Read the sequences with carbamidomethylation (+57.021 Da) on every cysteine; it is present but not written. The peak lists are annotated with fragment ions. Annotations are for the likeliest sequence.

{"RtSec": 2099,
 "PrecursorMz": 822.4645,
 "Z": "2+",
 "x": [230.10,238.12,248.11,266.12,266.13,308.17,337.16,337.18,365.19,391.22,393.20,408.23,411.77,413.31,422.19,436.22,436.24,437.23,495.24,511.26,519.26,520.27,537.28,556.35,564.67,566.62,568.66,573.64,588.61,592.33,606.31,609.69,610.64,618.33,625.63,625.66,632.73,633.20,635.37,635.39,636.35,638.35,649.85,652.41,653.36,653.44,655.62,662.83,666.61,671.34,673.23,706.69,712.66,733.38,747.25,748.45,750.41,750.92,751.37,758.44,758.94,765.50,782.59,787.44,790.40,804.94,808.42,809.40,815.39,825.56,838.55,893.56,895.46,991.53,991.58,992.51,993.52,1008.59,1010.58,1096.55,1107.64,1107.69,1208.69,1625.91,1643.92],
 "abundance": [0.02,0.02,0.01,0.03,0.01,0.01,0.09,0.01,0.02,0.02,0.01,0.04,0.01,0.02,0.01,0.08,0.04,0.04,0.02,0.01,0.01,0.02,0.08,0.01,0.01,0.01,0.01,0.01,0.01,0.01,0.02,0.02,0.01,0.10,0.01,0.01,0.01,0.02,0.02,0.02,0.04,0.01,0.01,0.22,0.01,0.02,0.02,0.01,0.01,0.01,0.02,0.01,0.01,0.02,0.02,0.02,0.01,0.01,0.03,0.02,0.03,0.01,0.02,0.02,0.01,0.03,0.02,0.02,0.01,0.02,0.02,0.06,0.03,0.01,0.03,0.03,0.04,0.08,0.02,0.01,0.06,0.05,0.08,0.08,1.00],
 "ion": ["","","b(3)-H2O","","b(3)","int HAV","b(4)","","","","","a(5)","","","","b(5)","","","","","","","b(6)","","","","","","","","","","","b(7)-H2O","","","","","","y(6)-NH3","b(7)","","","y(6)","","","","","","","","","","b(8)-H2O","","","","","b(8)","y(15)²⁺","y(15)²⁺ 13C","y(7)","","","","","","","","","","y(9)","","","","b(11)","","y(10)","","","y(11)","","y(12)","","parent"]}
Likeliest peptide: AGHAVTVN[+0.9840]GAIPGPLIR, probability 0.99
Calculated monoisotopic mass: 1642.9155 Da
Mass error: -0.6 ppm
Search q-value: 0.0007
Organism: Caulobacter vibrioides
Observed mass: 1642.914 Da

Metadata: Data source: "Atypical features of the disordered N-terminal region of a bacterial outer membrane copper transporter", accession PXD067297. Sample origin: Caulobacter vibrioides NA1000. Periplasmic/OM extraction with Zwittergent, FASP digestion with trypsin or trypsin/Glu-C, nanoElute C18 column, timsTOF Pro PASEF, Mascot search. Conditions of this sample: strain: NA1000; medium: PYE. Peptides were generated by digestion with trypsin. The spectra were recorded on timsTOF Pro.